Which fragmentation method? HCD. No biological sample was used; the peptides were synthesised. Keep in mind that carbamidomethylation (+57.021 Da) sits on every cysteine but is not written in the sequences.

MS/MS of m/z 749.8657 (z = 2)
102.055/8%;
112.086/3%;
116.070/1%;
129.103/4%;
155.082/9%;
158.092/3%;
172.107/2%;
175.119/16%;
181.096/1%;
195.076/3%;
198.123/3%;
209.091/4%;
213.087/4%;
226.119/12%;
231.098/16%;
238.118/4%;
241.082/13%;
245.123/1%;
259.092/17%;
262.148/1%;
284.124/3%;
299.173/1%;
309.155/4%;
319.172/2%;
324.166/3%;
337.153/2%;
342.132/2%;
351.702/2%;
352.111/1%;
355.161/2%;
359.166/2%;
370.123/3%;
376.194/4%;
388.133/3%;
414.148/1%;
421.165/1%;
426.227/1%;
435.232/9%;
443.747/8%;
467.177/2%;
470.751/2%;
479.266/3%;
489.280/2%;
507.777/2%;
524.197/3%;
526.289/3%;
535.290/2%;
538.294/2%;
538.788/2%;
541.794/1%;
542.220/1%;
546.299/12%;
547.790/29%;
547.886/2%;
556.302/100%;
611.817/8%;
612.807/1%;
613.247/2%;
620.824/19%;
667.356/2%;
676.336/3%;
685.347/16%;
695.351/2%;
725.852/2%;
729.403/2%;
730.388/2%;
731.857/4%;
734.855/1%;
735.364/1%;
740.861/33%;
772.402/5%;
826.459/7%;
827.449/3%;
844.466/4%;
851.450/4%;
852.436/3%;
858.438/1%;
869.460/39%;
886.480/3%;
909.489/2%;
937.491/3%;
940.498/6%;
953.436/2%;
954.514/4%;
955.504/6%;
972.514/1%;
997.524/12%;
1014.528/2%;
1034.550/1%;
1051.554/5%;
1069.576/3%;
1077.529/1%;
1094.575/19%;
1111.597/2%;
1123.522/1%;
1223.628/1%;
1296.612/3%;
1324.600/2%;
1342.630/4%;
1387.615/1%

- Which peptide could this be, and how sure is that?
  EEEPGAPSRGLGGSR
ID confidence: 0.99
Competing matches: -

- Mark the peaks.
  y12++ at 556.302; y9-NH3+ at 869.460; prec-H2O++ at 740.861; y12-NH3++ at 547.790; y13++ at 620.824; y12-NH3+ at 1094.575; b2+ at 259.092; y14++ at 685.347; y1+ at 175.119; a2+ at 231.098; b2-H2O+ at 241.082; y6+ at 546.299; y11-NH3+ at 997.524; int PGA at 226.119; int PG at 155.082; y9-NH3++ at 435.232; y9++ at 443.747; a1+ at 102.055; y13-H2O++ at 611.817; y10-NH3+ at 940.498; y8-NH3+ at 772.402; y4+ at 376.194; y14-H2O++ at 676.336; a14+ at 1296.612; y9+ at 886.480; imm R-NH3 at 112.086; y1-NH3+ at 158.092; y10++ at 479.266; b3-H2O+ at 370.123; int EPG at 284.124; b3+ at 388.133; b5-H2O+ at 524.197; b14+ at 1324.600; y10-NH3++ at 470.751; b4-H2O+ at 467.177; y11+ at 1014.528; int EPGA at 355.161; y11++ at 507.777; y12+ at 1111.597; y5+ at 489.280; b9+ at 953.436; y7++ at 351.702; y3+ at 319.172; y4-NH3+ at 359.166; b6+ at 613.247; b11+ at 1123.522; y2-NH3+ at 245.123; y13-NH3+ at 1223.628; y2+ at 262.148

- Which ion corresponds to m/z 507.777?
  Ion: y11++. m/z: 507.777. Corresponds to the last 11 residues (GAPSRGLGGSR), charge 2+.

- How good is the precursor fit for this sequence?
  Referenced to the computed m/z of 749.8659, the error is -0.2 ppm.